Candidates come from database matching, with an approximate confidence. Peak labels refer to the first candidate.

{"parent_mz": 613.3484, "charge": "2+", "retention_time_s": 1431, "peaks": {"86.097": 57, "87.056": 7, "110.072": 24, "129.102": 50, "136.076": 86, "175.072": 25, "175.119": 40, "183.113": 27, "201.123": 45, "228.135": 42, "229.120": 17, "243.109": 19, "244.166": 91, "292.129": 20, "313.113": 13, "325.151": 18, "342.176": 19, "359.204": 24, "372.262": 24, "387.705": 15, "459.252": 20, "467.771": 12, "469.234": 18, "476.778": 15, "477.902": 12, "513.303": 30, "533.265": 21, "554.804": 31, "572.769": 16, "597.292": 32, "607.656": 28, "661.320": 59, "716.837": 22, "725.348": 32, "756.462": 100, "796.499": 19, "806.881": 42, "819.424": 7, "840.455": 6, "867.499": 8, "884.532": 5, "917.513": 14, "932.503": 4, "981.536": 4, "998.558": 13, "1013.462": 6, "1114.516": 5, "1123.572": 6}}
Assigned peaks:
ion	m/z
imm(L/I)	86.097
imm(N)	87.056
y1-H2O	129.102
b2	228.135
y2	244.166
b3-NH3	325.151
b3	342.176
y3	372.262
int PSLSK	513.303
y7	756.462
y8-NH3	867.499
y8	884.532
y9-NH3	981.536
y9	998.558
Best candidate: LNNQPSLSKPK (99%)
Modifications: none
Elemental formula: C53H92N16O17
Backbone bonds with an ion: 5 of 10
Source protein: RecQ-like DNA helicase BLM (Blm, O88700)
Protein positions: 21-31
Order not shown by the fragments: L1-N2, P5-S8, P10-K11

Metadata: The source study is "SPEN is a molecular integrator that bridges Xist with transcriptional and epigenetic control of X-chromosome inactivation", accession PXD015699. The sample under study is from Mus musculus. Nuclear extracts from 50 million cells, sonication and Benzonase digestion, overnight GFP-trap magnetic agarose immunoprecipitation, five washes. Sample conditions: material: nuclear extract; extract: GFP-trap immunoprecipitate. The protease used was trypsin. Instrument: Q Exactive HF-X (fragmentation by HCD).